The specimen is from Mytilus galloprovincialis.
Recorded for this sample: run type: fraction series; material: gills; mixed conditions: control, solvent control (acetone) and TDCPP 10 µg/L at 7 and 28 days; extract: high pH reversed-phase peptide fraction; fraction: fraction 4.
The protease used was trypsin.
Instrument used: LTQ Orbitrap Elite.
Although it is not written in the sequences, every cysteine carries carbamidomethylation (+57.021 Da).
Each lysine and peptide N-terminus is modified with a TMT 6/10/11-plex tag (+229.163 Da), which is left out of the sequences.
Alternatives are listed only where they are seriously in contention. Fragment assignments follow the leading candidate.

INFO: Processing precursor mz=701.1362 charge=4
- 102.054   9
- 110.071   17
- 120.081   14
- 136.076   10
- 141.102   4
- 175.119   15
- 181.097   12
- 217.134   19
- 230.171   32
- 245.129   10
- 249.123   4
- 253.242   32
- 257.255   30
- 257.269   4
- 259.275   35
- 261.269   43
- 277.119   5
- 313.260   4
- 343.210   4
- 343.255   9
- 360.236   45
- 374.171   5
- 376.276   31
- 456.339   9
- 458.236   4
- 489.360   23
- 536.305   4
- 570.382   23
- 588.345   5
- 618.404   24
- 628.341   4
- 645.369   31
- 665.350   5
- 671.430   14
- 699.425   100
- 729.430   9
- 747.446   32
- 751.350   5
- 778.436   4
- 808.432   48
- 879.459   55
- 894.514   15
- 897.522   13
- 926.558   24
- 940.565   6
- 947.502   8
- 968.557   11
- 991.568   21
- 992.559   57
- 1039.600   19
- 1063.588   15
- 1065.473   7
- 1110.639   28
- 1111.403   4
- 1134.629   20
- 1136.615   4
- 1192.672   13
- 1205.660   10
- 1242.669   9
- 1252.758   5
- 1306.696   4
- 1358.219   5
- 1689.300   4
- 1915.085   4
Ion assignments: imm. E 102.054, imm. H 110.071, imm. F 120.081, whole tag 230.171, PFE internal 374.171, y1 376.276, y2 489.360, y3 618.404, y4-H2O 729.430, y4 747.446, y5 894.514, b6 926.558, y6 991.568, b8 1192.672
Top candidate: RQIVAEHEFEAGTLPFEELK
Probability: 90%
Modified residues: only the fixed ones
Molecular formula: C122[13C]8H203N29[15N]2O37
Error: -0.3 ppm
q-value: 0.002
Precursor neutral mass: 2800.516 Da
Order not fixed by the main ion series: R1-E6, H7-E8, F9-L14